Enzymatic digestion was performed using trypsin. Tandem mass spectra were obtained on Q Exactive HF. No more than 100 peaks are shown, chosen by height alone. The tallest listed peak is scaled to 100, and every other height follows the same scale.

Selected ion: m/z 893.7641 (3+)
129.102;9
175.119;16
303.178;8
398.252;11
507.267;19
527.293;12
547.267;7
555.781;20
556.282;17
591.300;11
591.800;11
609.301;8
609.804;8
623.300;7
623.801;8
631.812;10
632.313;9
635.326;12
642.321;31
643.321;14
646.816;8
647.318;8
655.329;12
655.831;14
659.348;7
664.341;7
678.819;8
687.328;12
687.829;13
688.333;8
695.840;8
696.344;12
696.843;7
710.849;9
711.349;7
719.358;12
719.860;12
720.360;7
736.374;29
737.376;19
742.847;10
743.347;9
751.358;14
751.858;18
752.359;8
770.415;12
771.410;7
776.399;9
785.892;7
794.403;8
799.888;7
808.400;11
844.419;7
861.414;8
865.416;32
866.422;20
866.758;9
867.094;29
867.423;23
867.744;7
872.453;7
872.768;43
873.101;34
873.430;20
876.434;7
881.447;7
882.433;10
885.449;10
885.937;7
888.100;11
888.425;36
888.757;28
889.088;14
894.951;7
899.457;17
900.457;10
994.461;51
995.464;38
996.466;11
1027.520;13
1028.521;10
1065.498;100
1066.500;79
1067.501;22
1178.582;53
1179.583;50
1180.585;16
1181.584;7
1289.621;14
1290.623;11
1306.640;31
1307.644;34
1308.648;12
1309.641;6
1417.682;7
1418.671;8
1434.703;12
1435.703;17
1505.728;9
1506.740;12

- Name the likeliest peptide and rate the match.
  1) RLQEDKEQM[+15.9949]AQQLAEETQGFQR (prob. 0.99)

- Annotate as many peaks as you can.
  175.119 is y1 | 303.178 is y2 | 507.267 is y4 | 635.326 is y5 | 736.374 is y6 | 865.416 is y7 | 994.461 is y8 | 1065.498 is y9 | 1178.582 is y10 | 1306.640 is y11 | 1434.703 is y12 | 1505.728 is y13 | 398.252 is b3 | 527.293 is b4 | 642.321 is b5 | 770.415 is b6 | 899.457 is b7 | 1027.520 is b8 | 623.300 is b10++ | 687.328 is b11++ | 751.358 is b12++ | 1289.621 is y11-NH3 | 1417.682 is y12-NH3 | 881.447 is b7-H2O | 882.433 is b7-NH3 | 1181.584 is b10-CH4SO | 678.819 is b11-NH3++ | 742.847 is b12-NH3++ | 623.801 is b10++ 13C | 643.321 is b5 13C | 687.829 is b11++ 13C | 688.333 is b11++ 13C2 | 737.376 is y6 13C | 743.347 is b12-NH3++ 13C | 751.858 is b12++ 13C | 752.359 is b12++ 13C2 | 866.422 is y7 13C | 900.457 is b7 13C | 995.464 is y8 13C | 996.466 is y8 13C2 | 1028.521 is b8 13C | 1066.500 is y9 13C | 1067.501 is y9 13C2 | 1179.583 is y10 13C | 1180.585 is y10 13C2 | 1290.623 is y11-NH3 13C | 1307.644 is y11 13C | 1308.648 is y11 13C2 | 1309.641 is y11 13C3 | 1435.703 is y12 13C | 1506.740 is y13 13C

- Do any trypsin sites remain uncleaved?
  Number missed: 2, directly after R1 and K6.